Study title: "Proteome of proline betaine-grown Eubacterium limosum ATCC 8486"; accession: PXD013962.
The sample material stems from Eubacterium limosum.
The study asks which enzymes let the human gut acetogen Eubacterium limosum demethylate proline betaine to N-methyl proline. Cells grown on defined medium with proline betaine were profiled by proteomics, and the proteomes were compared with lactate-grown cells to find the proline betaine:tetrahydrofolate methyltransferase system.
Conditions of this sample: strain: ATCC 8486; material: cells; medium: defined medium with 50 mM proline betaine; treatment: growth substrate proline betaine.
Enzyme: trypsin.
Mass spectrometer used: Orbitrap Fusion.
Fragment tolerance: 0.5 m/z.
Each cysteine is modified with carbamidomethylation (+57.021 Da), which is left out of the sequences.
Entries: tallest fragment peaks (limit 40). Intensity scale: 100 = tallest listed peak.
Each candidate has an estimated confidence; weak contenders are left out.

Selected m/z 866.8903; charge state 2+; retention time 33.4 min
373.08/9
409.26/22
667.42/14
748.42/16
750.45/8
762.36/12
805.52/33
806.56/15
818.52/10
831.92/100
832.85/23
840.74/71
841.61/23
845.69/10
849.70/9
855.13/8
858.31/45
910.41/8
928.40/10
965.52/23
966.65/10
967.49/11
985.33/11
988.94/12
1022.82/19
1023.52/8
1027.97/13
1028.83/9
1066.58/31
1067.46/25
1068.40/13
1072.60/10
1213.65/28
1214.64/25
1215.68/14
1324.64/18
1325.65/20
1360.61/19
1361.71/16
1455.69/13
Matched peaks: 409.26 -> y3 +MMK, 748.42 -> y6 +PEI, 805.52 -> y7 +G, 965.52 -> y8 +C, 1066.58 -> y9 +T, 1213.65 -> y10 +F, 1360.61 -> y11 +F, 667.42 -> b6, 928.40 -> b8 +TC, 985.33 -> b9 +G, 1324.64 -> b12 +PEI, 1455.69 -> b13 +M, 750.45 -> b7-H2O, 910.41 -> b8-H2O, 967.49 -> b9-H2O, 858.31 -> parent-H2O++, 806.56 -> y7 iso1, 966.65 -> y8 iso1, 1067.46 -> y9 iso1, 1214.64 -> y10 iso1, 1361.71 -> y11 iso1
Plausible peptides:
1. SGEVFFTCGPEIMMK | almost certain
Monoisotopic mass: 1731.7670 Da
Precursor mass error: -0.6 ppm
Bond coverage: 8 of 14
Measured neutral mass: 1731.766 Da
Stretches of unproven order: S1-V4, P10-I12, M14-K15